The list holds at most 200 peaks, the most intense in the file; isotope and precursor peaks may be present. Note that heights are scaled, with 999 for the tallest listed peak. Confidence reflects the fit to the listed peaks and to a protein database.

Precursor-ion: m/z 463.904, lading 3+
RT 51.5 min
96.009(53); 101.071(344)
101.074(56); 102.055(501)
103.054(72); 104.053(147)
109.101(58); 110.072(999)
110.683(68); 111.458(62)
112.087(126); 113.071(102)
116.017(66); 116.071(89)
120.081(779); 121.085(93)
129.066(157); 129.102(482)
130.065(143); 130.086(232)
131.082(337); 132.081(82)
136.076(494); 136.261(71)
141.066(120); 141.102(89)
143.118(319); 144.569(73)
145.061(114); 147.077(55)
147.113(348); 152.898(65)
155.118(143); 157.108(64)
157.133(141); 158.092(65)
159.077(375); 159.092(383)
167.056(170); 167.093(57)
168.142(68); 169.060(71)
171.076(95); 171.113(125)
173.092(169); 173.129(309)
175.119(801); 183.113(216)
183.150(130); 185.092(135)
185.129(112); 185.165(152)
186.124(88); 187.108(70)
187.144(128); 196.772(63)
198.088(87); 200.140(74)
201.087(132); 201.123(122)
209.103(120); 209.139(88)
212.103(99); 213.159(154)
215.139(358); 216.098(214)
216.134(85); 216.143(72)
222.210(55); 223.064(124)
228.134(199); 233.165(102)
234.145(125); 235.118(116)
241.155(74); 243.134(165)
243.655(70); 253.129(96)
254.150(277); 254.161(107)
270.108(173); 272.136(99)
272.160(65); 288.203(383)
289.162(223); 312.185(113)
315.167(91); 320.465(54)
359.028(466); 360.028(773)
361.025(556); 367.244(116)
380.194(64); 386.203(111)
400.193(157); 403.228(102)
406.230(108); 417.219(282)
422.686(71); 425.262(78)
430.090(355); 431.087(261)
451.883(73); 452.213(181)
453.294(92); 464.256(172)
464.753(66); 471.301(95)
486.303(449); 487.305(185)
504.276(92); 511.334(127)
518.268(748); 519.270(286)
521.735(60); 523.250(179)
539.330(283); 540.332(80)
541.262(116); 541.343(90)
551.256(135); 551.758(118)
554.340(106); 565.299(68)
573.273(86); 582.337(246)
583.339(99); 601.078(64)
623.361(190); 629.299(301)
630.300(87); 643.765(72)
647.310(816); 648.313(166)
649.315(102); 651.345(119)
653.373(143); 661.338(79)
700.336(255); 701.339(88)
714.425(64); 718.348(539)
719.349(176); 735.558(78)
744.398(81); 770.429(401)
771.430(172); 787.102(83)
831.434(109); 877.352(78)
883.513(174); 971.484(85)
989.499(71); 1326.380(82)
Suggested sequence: ASLEGTLAETQNR (99%)
Modified residues: none; Cleavages seen: 10 of 12; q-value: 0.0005; Species: Dicentrarchus labrax; Neutral mass: 1388.690 Da
What each peak is: y5 = 647.310; y1 = 175.119; y4 = 518.268; y6 = 718.348; immonium E = 102.055; b2 = 159.077; immonium Q = 101.071; a2 = 131.082; y5-18 = 629.299; y4 M+1 = 519.270; y3 = 417.219; b3-18 = 254.150; y6-18 = 700.336; y2 = 289.162; y6 M+1 = 719.349; y5 M+1 = 648.313; y3-17 = 400.193; immonium R-17 = 112.087; b2-18 = 141.066; b6-18 = 541.262; y7 = 831.434; y5 M+2 = 649.315; y2-17 = 272.136; y6-18 M+1 = 701.339; y5-18 M+1 = 630.300; y9-18 = 971.484; y9 = 989.499; y1-17 = 158.092; b3 = 272.160; y1-18 = 157.108

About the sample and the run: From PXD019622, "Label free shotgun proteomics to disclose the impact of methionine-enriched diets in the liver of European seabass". Source organism: Dicentrarchus labrax. Conditions of this sample: material: liver; time: 85 days of feeding. The proteins had been digested by trypsin. The instrument used was Q Exactive.